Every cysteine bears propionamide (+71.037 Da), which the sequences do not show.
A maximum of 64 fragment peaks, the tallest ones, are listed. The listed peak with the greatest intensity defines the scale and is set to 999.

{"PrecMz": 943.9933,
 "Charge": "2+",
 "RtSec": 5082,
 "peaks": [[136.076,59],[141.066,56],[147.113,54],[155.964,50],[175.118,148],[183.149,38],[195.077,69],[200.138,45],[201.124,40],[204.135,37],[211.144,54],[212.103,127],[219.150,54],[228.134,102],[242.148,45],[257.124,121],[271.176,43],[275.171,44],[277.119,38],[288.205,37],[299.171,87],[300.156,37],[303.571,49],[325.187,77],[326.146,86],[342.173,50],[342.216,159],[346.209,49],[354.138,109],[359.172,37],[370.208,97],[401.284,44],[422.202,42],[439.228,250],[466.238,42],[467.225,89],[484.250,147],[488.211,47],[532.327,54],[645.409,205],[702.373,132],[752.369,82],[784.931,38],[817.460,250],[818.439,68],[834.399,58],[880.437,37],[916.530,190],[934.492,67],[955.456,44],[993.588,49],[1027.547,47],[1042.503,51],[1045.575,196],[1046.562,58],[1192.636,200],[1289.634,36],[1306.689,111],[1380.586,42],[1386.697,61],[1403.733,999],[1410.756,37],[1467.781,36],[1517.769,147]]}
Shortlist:
1. AAGGLNPNFEVGDIMLIR (0.99)
Mods: none | Molecular formula: C83H135N23O25S | Monoisotopic mass: 1885.9720 Da | Matched intensity: 73% | Cleavages seen: 13 of 17 | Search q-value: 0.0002 | Precursor neutral mass: 1885.972 Da | Cleavage: one end was not made by the enzyme | Residues whose order the peaks leave open: A1-G4, G12-D13
Assigned peaks: 1403.73: y12+, 817.46: y7+, 439.23: internal LNPN, 645.41: y5+, 1192.64: y10+, 1045.58: y9+, 916.53: y8+, 342.22: a5+, 175.12: y1+, 484.25: b6+, 1517.77: y13+, 702.37: y12++, 212.10: internal NP, 257.12: b4+, 1306.69: y11+, 228.13: internal LN, 370.21: b5+, 467.23: b6-NH3+, 299.17: internal AGGL, 326.15: internal NPN, 325.19: internal LNP, 1386.70: y12-NH3+, 532.33: y4+, 488.21: internal PNFE, 1027.55: y9-H2O+, 200.14: internal LN-CO, 401.28: y3+, 271.18: y2-NH3+, 466.24: b6-H2O+, 277.12: internal FE, 359.17: internal PNF, 288.21: y2+

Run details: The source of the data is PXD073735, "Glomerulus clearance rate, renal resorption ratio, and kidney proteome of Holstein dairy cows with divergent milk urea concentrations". The sample originates from Bos taurus. The sample: strain: German Holstein; material: kidney cortex and medulla; medium: total mixed ration, 15% crude protein. Proteins were digested with trypsin. MS used: Q Exactive HF.